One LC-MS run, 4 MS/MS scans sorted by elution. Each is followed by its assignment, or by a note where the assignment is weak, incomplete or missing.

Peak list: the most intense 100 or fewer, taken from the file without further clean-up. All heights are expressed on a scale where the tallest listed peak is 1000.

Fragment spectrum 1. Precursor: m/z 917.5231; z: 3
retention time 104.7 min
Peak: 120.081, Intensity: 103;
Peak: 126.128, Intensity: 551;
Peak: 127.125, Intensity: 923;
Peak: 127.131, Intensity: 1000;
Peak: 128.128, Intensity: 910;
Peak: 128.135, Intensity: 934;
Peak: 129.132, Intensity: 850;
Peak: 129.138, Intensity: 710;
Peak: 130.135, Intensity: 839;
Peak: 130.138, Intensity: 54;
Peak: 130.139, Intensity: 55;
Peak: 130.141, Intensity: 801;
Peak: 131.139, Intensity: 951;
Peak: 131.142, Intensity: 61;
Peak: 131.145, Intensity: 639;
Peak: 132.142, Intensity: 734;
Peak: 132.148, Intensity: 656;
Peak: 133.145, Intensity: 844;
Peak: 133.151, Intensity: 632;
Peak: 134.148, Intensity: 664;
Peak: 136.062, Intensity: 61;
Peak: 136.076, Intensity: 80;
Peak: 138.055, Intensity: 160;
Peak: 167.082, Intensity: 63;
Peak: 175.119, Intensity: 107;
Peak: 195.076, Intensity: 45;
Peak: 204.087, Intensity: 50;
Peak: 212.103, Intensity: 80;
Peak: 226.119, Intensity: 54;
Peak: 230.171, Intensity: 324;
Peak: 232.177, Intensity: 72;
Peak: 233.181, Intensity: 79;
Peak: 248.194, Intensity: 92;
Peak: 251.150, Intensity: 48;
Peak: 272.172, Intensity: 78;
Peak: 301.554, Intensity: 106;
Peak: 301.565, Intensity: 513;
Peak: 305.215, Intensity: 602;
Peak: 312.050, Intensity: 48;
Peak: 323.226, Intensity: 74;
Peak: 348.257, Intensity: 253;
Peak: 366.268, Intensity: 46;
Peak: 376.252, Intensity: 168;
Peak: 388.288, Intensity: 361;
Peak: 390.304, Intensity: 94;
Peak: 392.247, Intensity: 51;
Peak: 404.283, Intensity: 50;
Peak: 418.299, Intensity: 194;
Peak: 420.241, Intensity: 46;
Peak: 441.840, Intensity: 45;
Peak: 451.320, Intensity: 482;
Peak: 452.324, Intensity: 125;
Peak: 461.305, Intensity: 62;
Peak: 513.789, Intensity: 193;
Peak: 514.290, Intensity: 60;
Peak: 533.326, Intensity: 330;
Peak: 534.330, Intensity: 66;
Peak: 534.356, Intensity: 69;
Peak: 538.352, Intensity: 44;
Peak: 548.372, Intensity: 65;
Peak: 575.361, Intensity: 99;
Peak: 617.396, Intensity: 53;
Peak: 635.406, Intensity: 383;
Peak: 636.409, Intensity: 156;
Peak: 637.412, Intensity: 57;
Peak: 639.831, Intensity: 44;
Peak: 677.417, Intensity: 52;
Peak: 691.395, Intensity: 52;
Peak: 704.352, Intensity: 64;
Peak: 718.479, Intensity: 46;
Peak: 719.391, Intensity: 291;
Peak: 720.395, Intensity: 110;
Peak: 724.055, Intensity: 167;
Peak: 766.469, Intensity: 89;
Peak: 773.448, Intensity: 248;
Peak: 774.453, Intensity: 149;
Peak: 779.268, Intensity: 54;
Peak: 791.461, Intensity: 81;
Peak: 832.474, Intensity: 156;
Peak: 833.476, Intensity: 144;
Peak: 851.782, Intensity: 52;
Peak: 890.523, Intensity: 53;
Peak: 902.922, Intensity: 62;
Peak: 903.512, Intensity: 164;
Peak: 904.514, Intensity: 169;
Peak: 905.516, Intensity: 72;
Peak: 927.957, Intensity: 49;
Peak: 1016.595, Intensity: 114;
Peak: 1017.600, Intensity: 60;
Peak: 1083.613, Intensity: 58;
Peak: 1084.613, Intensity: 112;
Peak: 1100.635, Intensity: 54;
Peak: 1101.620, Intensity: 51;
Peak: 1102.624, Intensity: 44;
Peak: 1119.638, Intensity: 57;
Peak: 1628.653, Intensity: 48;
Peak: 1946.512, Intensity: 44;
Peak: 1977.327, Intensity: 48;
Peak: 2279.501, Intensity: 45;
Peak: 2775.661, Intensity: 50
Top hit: [+304.2071]-LDGELAITK[+304.2071]PNVSS[+79.9663]PSK[+304.2071] as its M+2 isotope
Confidence: 85%
Could also be: [+304.2071]-LDGELAITK[+304.2071]PNVS[+79.9663]SPSK[+304.2071] as its M+2 isotope (10%)
Fragment ions (best match): 127.131 (reporter ion), 131.139 (reporter ion), 128.135 (reporter ion), 127.125 (reporter ion), 128.128 (reporter ion), 129.132 (reporter ion), 133.145 (reporter ion), 130.135 (reporter ion), 130.141 (reporter ion), 132.142 (reporter ion), 129.138 (reporter ion), 134.148 (reporter ion), 132.148 (reporter ion), 131.145 (reporter ion), 133.151 (reporter ion), 305.215 (whole tag), 126.128 (reporter ion), 451.320 (y1), 635.406 (y3), 533.326 (b2), 719.391 (b4), 418.299 (b1), 904.514 (b6 13C), 903.512 (b6), 832.474 (b5), 636.409 (y3 13C), 833.476 (b5 13C), 452.324 (y1 13C), 1016.595 (b7), 720.395 (b4 13C), 390.304 (a1), 766.469 (b9-H2O^2), 791.461 (y5-H3PO4), 905.516 (b6 13C2), 534.330 (b2 13C), 131.142 (reporter ion), 1017.600 (b7 13C), 637.412 (y3 13C2), 130.139 (reporter ion), 130.138 (reporter ion), 1100.635 (b16-H3PO4^2), 890.523 (y6-H3PO4), 617.396 (y3-H2O), 691.395 (a4), 1101.620 (y8-H3PO4), 718.479 (internal AITK[+304.2071]), 1102.624 (y8-H3PO4 13C), 538.352 (y2)

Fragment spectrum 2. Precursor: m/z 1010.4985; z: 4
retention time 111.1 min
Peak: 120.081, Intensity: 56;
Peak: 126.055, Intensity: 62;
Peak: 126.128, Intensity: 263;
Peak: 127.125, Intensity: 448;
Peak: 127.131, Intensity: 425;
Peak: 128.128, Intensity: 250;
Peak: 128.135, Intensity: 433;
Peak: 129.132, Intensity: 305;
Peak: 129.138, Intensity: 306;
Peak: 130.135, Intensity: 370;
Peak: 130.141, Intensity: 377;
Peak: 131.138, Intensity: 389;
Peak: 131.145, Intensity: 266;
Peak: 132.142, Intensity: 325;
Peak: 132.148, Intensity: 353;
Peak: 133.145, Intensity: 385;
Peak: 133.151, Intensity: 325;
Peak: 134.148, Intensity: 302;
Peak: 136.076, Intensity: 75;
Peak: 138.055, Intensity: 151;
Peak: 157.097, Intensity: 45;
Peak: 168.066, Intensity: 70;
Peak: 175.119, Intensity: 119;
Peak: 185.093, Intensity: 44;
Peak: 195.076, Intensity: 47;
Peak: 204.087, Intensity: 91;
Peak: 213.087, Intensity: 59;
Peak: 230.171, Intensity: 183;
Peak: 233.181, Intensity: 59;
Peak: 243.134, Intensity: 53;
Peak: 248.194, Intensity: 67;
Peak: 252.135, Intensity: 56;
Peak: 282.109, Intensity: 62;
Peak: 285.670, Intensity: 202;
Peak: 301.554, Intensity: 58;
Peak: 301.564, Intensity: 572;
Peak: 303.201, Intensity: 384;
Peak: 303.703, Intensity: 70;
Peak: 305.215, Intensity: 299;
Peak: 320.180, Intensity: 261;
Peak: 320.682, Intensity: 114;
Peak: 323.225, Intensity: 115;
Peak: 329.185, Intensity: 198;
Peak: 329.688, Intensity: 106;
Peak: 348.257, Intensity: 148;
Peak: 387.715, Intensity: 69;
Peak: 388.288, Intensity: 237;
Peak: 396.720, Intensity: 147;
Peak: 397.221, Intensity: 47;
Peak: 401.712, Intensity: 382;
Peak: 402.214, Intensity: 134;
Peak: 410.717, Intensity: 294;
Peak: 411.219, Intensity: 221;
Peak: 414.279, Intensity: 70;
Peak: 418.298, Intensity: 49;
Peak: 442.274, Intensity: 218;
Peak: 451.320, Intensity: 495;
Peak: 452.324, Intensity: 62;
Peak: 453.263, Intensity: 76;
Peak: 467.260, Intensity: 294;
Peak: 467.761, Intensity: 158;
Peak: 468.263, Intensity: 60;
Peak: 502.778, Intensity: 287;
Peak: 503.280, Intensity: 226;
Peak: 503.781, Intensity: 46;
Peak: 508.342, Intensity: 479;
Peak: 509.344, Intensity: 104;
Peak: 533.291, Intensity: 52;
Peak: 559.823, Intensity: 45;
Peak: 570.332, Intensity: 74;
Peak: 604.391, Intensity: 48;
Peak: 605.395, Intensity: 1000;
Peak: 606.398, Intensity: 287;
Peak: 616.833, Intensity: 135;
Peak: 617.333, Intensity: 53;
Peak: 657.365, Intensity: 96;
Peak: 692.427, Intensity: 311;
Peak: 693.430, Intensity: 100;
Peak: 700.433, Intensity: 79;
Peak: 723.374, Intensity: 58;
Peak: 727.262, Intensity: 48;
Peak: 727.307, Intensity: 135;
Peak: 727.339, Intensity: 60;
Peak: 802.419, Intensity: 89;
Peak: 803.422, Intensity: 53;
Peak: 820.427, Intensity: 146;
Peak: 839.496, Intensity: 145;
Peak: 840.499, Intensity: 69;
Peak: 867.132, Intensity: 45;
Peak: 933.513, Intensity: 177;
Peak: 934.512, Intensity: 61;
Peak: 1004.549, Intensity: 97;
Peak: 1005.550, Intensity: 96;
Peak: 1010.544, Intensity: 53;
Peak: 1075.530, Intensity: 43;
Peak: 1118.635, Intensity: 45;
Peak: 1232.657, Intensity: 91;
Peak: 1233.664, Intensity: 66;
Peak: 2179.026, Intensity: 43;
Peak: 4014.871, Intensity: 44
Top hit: [+304.2071]-HQSYLALDETETS[+79.9663]PTK[+304.2071]S[+79.9663]PDSLEFSPGK[+304.2071] as its M+2 isotope
Confidence: 30%
Could also be: [+304.2071]-HQSYLALDETETS[+79.9663]PTK[+304.2071]SPDS[+79.9663]LEFSPGK[+304.2071] as its M+2 isotope (10%); [+304.2071]-HQSYLALDETETSPTK[+304.2071]S[+79.9663]PDS[+79.9663]LEFSPGK[+304.2071] as its M+2 isotope (10%); [+304.2071]-HQSYLALDET[+79.9663]ETSPTK[+304.2071]S[+79.9663]PDSLEFSPGK[+304.2071] as its M+2 isotope (10%); something unlisted (40%)
Fragment ions (best match): 605.395 (y3), 451.320 (y1), 508.342 (y2), 127.125 (reporter ion), 128.135 (reporter ion), 127.131 (reporter ion), 131.138 (reporter ion), 133.145 (reporter ion), 303.201 (y3^2), 401.712 (b4-H2O^2), 130.141 (reporter ion), 130.135 (reporter ion), 132.148 (reporter ion), 132.142 (reporter ion), 133.151 (reporter ion), 692.427 (y4), 129.138 (reporter ion), 129.132 (reporter ion), 134.148 (reporter ion), 305.215 (whole tag), 467.260 (b5^2), 410.717 (b4^2), 502.778 (b6^2), 606.398 (y3 13C), 131.145 (reporter ion), 126.128 (reporter ion), 320.180 (b3-H2O^2), 128.128 (reporter ion), 503.280 (b6^2 13C), 411.219 (b4^2 13C), 442.274 (b1), 285.670 (b2^2), 329.185 (b3^2), 933.513 (b5), 467.761 (b5^2 13C), 820.427 (b4), 839.496 (y5), 616.833 (b8^2), 402.214 (b4-H2O^2 13C), 320.682 (b3-H2O^2 13C), 329.688 (b3^2 13C), 509.344 (y2 13C), 693.430 (y4 13C), 1004.549 (b6), 657.365 (b3), 1005.550 (b6 13C), 1232.657 (b8), 802.419 (b4-H2O), 136.076 (immonium Y), 570.332 (b2), 414.279 (a1), 303.703 (y3^2 13C), 840.499 (y5 13C), 1233.664 (b8 13C), 452.324 (y1 13C), 934.512 (b5 13C), 468.263 (b5^2 13C2), 213.087 (internal PD), 120.081 (immonium F), 803.422 (b4-H2O 13C), 243.134 (internal LE), 617.333 (b8^2 13C), 503.781 (b6^2 13C2), 157.097 (internal SP-CO), 185.093 (internal SP)

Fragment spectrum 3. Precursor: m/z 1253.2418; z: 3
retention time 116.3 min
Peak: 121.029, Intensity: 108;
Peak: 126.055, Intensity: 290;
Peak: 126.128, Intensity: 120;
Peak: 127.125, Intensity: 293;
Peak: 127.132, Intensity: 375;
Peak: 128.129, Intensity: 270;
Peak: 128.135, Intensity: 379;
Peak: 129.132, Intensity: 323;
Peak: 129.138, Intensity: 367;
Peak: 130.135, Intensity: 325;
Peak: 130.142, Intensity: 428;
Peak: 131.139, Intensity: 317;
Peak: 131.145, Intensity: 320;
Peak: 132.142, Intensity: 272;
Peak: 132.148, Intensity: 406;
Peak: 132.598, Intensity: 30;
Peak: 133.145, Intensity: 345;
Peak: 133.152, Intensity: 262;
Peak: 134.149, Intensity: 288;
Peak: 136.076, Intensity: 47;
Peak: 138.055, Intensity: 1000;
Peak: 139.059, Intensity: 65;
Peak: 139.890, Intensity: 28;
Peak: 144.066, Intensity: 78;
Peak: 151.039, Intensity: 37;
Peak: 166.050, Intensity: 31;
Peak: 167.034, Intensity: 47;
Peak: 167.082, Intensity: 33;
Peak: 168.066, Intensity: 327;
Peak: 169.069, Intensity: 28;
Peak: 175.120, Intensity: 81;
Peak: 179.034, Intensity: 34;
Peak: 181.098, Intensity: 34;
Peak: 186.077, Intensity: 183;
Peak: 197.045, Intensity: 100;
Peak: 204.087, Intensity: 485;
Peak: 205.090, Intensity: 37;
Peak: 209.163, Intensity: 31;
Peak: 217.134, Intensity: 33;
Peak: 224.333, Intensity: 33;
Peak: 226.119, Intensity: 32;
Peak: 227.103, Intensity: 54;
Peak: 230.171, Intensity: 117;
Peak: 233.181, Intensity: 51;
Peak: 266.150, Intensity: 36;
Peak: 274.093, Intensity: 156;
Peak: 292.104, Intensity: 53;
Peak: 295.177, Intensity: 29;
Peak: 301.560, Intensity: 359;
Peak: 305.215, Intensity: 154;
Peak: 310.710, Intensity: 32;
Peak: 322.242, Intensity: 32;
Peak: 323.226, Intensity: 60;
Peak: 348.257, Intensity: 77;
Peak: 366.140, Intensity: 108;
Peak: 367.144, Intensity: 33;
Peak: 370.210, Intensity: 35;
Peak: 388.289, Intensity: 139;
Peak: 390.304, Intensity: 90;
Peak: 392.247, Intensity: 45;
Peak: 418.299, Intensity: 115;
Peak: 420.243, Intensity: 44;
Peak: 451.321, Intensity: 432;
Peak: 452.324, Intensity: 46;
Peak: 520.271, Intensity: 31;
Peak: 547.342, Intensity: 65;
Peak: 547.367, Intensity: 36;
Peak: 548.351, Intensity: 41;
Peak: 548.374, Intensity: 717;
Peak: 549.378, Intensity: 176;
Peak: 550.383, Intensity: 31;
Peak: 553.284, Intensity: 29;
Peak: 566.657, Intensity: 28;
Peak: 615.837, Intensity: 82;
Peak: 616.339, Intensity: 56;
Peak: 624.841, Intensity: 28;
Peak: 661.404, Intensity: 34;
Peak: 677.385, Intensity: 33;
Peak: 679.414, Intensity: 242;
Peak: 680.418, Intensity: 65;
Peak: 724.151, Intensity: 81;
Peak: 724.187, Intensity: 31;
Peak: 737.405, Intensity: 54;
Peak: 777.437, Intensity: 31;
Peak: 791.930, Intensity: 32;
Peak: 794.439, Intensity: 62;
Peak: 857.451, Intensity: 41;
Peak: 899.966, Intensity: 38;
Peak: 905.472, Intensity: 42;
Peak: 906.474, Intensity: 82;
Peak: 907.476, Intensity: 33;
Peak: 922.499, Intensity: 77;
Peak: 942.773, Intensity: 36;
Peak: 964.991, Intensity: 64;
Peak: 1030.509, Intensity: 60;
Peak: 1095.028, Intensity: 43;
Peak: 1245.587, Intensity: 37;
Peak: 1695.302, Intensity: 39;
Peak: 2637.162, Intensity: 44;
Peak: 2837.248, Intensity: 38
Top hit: [+304.2071]-LEETEVRSVASNQSEMEY[+79.9663]S[+79.9663]SLQDMPK[+304.2071] as its M+2 isotope
Confidence: 15%
Could also be: [+304.2071]-LEETEVRSVASNQSEMEY[+79.9663]SS[+79.9663]LQDMPK[+304.2071] as its M+2 isotope (10%); [+304.2071]-LEETEVRSVASNQSEMEYS[+79.9663]S[+79.9663]LQDMPK[+304.2071] as its M+2 isotope (10%); [+304.2071]-LEETEVRSVASNQS[+79.9663]EMEYS[+79.9663]SLQDMPK[+304.2071] as its M+2 isotope (5%); something unlisted (60%)
Fragment ions (best match): 548.374 (y2), 451.321 (y1), 130.142 (reporter ion), 132.148 (reporter ion), 128.135 (reporter ion), 127.132 (reporter ion), 129.138 (reporter ion), 133.145 (reporter ion), 130.135 (reporter ion), 129.132 (reporter ion), 131.145 (reporter ion), 131.139 (reporter ion), 127.125 (reporter ion), 134.149 (reporter ion), 132.142 (reporter ion), 128.129 (reporter ion), 133.152 (reporter ion), 679.414 (y3), 549.378 (y2 13C), 305.215 (whole tag), 126.128 (reporter ion), 418.299 (b1), 390.304 (a1), 906.474 (b5), 615.837 (b8-H2O^2), 922.499 (y5), 680.418 (y3 13C), 547.342 (b2), 794.439 (y4), 616.339 (b8-H2O^2 13C), 136.076 (immonium Y), 452.324 (y1 13C), 905.472 (y5-NH3), 548.351 (b2 13C), 661.404 (y3-H2O), 907.476 (b5 13C), 550.383 (y2 13C2), 777.437 (b4), 624.841 (b8^2)

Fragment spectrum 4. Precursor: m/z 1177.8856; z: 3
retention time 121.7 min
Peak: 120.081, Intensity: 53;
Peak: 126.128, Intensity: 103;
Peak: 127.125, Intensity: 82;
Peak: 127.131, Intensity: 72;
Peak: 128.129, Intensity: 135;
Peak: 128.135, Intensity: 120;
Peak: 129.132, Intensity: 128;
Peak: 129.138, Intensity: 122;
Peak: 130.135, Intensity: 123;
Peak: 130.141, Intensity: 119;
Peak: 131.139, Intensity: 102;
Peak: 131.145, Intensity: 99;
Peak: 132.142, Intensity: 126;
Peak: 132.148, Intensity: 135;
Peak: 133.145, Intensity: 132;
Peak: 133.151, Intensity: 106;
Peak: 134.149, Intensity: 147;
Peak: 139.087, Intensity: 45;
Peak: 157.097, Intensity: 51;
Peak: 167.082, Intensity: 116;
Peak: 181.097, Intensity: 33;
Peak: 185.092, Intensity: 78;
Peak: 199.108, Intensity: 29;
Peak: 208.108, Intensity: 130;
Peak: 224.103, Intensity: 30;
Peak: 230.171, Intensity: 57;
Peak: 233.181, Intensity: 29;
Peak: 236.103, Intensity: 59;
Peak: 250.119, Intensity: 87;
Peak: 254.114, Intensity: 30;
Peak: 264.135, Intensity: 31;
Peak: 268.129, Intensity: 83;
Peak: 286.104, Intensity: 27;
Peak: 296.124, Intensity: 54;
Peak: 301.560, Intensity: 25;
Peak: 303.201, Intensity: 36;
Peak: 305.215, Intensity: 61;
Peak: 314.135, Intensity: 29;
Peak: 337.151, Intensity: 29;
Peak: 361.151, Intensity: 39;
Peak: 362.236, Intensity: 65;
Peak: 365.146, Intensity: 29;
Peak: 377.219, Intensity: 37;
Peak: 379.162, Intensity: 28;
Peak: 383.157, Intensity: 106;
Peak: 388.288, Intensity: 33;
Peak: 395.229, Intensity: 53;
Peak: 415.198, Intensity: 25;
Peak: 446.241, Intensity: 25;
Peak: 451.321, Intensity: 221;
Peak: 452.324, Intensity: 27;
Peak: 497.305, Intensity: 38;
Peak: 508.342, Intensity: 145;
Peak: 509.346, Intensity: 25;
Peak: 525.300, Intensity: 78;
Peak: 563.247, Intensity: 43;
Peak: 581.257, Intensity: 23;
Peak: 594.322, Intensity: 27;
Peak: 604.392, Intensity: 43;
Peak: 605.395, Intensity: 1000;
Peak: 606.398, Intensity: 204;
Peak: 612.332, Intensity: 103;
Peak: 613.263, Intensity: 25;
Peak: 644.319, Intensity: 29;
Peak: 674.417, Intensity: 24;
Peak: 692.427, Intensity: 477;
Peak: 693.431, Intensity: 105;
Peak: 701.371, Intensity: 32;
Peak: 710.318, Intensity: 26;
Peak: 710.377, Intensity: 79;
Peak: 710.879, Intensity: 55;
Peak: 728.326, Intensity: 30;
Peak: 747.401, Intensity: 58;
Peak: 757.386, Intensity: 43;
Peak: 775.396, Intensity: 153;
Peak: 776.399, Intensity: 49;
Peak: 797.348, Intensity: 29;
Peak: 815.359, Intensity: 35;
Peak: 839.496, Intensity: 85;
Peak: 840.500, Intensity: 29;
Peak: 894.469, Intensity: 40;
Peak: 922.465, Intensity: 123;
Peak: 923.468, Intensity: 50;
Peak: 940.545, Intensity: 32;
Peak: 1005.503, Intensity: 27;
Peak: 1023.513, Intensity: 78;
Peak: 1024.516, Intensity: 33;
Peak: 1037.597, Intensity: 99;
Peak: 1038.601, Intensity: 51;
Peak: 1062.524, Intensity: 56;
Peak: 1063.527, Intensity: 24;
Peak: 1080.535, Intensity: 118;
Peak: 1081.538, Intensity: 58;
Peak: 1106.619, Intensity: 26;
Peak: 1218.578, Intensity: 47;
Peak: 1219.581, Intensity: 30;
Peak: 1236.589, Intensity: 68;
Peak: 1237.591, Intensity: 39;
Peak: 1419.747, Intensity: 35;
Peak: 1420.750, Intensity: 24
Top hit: [+304.2071]-GYSYFTGSS[+79.9663]PPLSPSTPSES[+79.9663]PTFSPGK[+304.2071] as its M+1 isotope
Confidence: 65%
Could also be: [+304.2071]-GYSYFTGSSPPLS[+79.9663]PSTPSES[+79.9663]PTFSPGK[+304.2071] as its M+1 isotope (15%); [+304.2071]-GYSYFTGS[+79.9663]SPPLSPSTPSES[+79.9663]PTFSPGK[+304.2071] as its M+1 isotope (15%)
Fragment ions (best match): 605.395 (y3), 692.427 (y4), 451.321 (y1), 606.398 (y3 13C), 775.396 (b4), 134.149 (reporter ion), 508.342 (y2), 132.148 (reporter ion), 128.129 (reporter ion), 133.145 (reporter ion), 129.132 (reporter ion), 132.142 (reporter ion), 130.135 (reporter ion), 922.465 (b5), 129.138 (reporter ion), 128.135 (reporter ion), 130.141 (reporter ion), 1080.535 (b7), 167.082 (internal SP-H2O), 133.151 (reporter ion), 693.431 (y4 13C), 126.128 (reporter ion), 612.332 (b3), 131.139 (reporter ion), 131.145 (reporter ion), 1037.597 (y7), 839.496 (y5), 127.125 (reporter ion), 710.377 (y11-H3PO4^2), 525.300 (b2), 1023.513 (b6), 185.092 (internal SP), 127.131 (reporter ion), 1236.589 (b9-H3PO4), 362.236 (b1), 305.215 (whole tag), 1081.538 (b7 13C), 747.401 (a4), 1062.524 (b7-H2O), 710.879 (y11-H3PO4^2 13C), 296.124 (internal PSE-H2O), 395.229 (internal PPLS), 120.081 (immonium F), 1038.601 (y7 13C), 157.097 (internal SP-CO), 923.468 (b5 13C), 776.399 (b4 13C), 757.386 (b4-H2O), 894.469 (a5), 1237.591 (b9-H3PO4 13C), 497.305 (a2), 303.201 (y3^2), 1419.747 (y11-H3PO4), 1024.516 (b6 13C), 181.097 (internal TP-H2O), 940.545 (y6), 314.135 (internal PSE), 199.108 (internal TP), 840.500 (y5 13C), 452.324 (y1 13C), 1005.503 (b6-H2O), 594.322 (b3-H2O), 1106.619 (y8-H3PO4), 509.346 (y2 13C), 1063.527 (b7-H2O 13C), 674.417 (y4-H2O), 1420.750 (y11-H3PO4 13C)

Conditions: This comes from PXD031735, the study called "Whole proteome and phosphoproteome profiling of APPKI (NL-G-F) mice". organism=Mus musculus. Proteolytic enzyme: trypsin. These are HCD spectra acquired on Q Exactive HF.